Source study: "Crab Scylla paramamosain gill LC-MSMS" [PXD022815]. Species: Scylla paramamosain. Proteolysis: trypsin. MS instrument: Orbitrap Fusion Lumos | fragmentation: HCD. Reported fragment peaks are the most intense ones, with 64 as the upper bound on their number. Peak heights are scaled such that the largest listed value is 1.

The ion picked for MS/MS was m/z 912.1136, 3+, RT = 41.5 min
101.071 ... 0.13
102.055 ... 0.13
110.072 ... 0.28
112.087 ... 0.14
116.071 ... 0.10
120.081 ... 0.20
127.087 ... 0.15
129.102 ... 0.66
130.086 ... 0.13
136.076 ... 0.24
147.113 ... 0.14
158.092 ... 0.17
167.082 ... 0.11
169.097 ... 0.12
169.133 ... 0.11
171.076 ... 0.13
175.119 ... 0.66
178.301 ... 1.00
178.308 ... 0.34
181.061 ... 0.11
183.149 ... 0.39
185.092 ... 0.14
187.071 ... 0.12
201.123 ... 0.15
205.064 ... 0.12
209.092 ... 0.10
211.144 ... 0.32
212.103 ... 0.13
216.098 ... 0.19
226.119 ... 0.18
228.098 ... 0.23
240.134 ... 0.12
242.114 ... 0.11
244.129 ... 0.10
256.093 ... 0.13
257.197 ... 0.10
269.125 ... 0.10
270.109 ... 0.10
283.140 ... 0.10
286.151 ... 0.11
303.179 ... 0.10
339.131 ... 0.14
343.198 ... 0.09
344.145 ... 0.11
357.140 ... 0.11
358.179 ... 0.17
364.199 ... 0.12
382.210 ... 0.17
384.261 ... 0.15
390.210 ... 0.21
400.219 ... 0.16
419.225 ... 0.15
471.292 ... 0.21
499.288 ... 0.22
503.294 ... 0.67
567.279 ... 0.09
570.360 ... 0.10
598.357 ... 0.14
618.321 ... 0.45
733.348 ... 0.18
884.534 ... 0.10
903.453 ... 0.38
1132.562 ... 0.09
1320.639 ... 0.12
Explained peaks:
175.12 y1 +R
303.18 y2 +Q
390.21 y3 +S
503.29 y4 +L
618.32 y5 +D
733.35 y6 +D
903.45 y8 +GL
1132.56 y10 +TQ
1320.64 y12 +ST
343.20 b3 +VDK
400.22 b4 +G
499.29 b5 +V
598.36 b6 +V
158.09 y1-NH3
286.15 y2-NH3
382.21 b4-H2O
471.29 a5
570.36 a6
344.15 int LDD
358.18 int PLM(ox)
384.26 int KGVV
101.07 imm(Q)
102.06 imm(E)
112.09 imm(R-NH3)
Ranking: {"VDKGVVPLM(ox)GSEGESTTQGLDDLSQR": "almost certain, 99%"}
Mods: oxidation on M9; Precursor mass error: +2.3 ppm; Share of listed intensity explained: 41%; Cleavages seen: 13 of 25; Observed mass: 2733.319 Da; Order taken from the database: V1-K3, P7-E14, S15-T16, T17-Q18, G19-L20